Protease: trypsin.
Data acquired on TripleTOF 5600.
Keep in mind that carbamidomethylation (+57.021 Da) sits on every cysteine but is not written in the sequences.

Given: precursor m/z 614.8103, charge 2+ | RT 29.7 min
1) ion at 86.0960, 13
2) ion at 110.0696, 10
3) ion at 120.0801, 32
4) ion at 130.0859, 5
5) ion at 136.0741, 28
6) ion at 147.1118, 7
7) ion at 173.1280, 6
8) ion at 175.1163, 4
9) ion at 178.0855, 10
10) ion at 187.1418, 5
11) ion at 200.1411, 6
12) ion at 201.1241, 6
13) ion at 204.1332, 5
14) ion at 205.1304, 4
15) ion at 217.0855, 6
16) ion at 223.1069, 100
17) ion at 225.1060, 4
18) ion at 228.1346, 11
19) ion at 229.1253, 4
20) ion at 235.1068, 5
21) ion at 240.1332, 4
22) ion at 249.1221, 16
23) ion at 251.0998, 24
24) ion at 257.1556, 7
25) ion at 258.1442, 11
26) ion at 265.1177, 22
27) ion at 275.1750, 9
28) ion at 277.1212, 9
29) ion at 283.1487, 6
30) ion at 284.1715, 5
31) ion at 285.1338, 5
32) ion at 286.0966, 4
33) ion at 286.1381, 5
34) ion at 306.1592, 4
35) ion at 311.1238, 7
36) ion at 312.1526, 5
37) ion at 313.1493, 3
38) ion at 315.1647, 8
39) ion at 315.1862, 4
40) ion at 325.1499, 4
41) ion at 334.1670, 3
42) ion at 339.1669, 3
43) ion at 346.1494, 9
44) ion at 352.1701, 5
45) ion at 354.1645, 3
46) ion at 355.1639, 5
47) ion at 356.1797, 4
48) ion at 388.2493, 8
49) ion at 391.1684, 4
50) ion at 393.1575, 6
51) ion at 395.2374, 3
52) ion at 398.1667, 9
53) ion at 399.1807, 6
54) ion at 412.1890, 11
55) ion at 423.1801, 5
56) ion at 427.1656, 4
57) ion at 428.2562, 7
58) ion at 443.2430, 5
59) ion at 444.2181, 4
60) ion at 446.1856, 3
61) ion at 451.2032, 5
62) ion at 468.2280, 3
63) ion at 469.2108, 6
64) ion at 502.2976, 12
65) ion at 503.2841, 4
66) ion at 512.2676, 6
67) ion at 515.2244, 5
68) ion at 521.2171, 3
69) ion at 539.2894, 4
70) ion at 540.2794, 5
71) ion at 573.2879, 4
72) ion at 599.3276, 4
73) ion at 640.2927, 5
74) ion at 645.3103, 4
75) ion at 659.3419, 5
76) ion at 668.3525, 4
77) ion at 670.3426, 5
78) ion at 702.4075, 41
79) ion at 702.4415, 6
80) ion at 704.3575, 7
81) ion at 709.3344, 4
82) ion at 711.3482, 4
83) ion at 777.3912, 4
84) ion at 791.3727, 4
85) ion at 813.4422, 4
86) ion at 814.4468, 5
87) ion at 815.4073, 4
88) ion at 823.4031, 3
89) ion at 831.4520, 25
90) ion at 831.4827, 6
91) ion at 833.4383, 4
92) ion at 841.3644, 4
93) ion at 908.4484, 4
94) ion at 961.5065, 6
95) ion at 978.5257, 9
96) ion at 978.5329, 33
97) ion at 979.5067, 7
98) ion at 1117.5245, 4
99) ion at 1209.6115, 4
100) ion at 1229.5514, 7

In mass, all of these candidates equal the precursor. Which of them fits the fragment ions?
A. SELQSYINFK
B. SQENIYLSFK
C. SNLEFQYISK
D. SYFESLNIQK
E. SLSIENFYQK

Choice D (SYFESLNIQK).

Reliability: near certain, 99%
Fragment annotation: 223.1069 (a2) | 702.4075 (y6) | 120.0801 (imm(F)) | 136.0741 (imm(Y)) | 831.4520 (y7) | 251.0998 (b2) | 86.0960 (imm(L/I)) | 502.2976 (y4) | 228.1346 (int LN) | 258.1442 (y2-NH3) | 275.1750 (y2) | 978.5257 (y8) | 398.1667 (b3) | 388.2493 (y3) | 315.1647 (int SLN) | 147.1118 (y1) | 961.5065 (y8-NH3) | 130.0859 (y1-NH3) | 841.3644 (b7) | 813.4422 (y7-H2O)